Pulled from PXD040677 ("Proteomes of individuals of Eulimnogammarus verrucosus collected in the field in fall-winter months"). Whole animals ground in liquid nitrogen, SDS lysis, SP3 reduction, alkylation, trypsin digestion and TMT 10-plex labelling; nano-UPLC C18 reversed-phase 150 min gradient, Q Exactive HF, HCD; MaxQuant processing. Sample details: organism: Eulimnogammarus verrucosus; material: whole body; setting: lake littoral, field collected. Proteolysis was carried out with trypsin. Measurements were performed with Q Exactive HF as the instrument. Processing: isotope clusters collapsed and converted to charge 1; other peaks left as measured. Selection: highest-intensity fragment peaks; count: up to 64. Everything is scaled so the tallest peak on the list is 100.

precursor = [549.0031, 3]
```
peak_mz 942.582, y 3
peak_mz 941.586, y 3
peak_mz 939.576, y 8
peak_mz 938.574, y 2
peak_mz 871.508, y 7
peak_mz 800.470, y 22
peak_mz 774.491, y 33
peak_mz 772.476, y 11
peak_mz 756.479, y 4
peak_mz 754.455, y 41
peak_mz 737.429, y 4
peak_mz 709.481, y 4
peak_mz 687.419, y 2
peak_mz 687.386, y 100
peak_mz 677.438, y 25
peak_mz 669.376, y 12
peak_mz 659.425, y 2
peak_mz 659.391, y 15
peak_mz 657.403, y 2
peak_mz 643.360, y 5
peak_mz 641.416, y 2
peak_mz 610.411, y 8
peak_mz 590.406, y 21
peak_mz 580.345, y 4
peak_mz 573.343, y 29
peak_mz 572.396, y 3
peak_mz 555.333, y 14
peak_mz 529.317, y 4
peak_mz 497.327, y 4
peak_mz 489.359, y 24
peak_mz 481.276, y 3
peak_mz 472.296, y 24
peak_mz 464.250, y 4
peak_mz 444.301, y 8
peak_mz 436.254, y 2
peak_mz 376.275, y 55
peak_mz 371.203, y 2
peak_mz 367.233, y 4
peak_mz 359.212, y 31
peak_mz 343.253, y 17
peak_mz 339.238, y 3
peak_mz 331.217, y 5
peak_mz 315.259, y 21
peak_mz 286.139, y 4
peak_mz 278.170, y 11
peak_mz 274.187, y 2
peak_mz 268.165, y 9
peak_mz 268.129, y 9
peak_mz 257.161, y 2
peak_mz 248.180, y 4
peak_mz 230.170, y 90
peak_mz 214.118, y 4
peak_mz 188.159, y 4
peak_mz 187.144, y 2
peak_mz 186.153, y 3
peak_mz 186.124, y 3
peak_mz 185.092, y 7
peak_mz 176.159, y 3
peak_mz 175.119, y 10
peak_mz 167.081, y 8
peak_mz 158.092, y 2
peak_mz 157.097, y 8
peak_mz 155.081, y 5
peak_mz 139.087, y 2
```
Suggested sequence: (tmt)-EITNLAPSTIK(tmt)
Assignment confidence: likely, 80%
Runners-up: (tmt)-EITNLAPSTLK(tmt) (unlikely, 15%)
The I/L forms fit the peaks equally well.
Precursor neutral mass: 1643.987 Da
Peak annotations, assuming the first: {"157.097": "PS-CO internal", "167.081": "PS-H2O internal", "185.092": "PS internal", "230.170": "intact tag", "268.129": "PST-H2O internal", "286.139": "PST internal", "331.217": "a(1)", "359.212": "b(1)", "376.275": "y(1)", "444.301": "a(2)", "472.296": "b(2)", "489.359": "y(2)", "555.333": "b(3)-H2O", "572.396": "y(3)-H2O", "573.343": "b(3)", "590.406": "y(3)", "659.391": "a(4)", "659.425": "y(4)-H2O", "669.376": "b(4)-H2O", "677.438": "y(4)", "687.386": "b(4)", "756.479": "y(5)-H2O", "772.476": "a(5)", "774.491": "y(5)", "800.470": "b(5)", "871.508": "b(6)", "941.586": "y(7)-NH3", "942.582": "y(7)-NH3 iso1"}